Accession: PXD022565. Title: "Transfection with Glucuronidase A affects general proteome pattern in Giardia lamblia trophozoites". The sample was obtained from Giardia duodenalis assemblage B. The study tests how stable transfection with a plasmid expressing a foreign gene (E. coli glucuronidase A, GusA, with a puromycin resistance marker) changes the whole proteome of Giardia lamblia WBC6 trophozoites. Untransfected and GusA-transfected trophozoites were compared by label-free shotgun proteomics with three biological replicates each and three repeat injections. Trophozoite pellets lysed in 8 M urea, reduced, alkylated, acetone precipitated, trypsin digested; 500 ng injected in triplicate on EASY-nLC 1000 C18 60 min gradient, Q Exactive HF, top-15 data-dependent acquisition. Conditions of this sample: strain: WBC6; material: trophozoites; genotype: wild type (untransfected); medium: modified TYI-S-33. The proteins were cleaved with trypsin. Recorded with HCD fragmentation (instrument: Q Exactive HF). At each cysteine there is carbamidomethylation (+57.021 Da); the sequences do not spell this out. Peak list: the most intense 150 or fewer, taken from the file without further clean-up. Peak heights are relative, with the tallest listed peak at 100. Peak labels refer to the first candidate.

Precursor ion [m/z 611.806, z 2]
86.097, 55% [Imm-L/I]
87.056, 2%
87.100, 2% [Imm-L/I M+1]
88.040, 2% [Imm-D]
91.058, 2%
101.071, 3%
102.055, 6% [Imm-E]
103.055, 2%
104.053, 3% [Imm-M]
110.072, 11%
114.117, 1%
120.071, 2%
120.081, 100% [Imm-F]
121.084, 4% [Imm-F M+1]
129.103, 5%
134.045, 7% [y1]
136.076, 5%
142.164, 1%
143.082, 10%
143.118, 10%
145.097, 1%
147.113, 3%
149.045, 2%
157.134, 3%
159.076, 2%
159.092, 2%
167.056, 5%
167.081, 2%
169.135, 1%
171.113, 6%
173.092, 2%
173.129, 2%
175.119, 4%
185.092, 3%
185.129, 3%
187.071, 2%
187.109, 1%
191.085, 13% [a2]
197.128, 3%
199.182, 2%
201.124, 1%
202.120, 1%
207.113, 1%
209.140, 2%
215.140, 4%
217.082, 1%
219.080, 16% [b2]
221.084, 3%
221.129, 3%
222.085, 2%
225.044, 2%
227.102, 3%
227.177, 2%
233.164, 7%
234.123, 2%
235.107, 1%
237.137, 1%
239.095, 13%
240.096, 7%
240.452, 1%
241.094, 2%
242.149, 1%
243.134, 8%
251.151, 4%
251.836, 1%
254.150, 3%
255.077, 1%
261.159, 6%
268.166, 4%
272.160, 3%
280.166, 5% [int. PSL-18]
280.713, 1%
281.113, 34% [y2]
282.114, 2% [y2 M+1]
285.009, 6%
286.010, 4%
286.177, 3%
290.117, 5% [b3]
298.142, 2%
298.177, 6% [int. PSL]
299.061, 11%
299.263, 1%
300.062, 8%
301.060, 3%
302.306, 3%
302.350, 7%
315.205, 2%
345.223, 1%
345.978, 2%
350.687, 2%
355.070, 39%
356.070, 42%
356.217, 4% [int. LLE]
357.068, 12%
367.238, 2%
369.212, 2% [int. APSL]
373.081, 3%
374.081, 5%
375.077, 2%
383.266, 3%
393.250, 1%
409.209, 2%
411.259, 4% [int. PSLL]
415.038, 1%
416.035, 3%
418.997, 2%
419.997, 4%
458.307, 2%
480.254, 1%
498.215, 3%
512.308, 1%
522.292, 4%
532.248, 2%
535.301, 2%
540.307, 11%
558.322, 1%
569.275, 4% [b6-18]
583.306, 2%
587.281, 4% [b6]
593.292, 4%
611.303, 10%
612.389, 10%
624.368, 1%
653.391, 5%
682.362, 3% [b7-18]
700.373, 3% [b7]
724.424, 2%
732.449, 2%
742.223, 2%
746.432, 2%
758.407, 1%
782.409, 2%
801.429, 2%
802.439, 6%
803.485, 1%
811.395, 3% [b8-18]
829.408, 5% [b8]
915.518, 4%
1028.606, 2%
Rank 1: SMAPSLLEIFD - almost certain
Elemental formula: C55H87N11O18S
Theoretical neutral mass: 1221.5951 Da
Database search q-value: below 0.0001
Protein: Coiled-coil protein/Viral A-type inclusion protein repeat protein (QR46_4310, A0A132NNV1)
Organism: Giardia duodenalis
Residues the ladder does not order: S1-M2, P4-L6
Probably mixed in: GLTAVVQHLLSQEIGLR/3 at m/z 612.02, with 171.113: b2; 175.119: y1; 272.160: b3; 345.223: y3; 458.307: y4; 802.439: y7; 1028.606: y9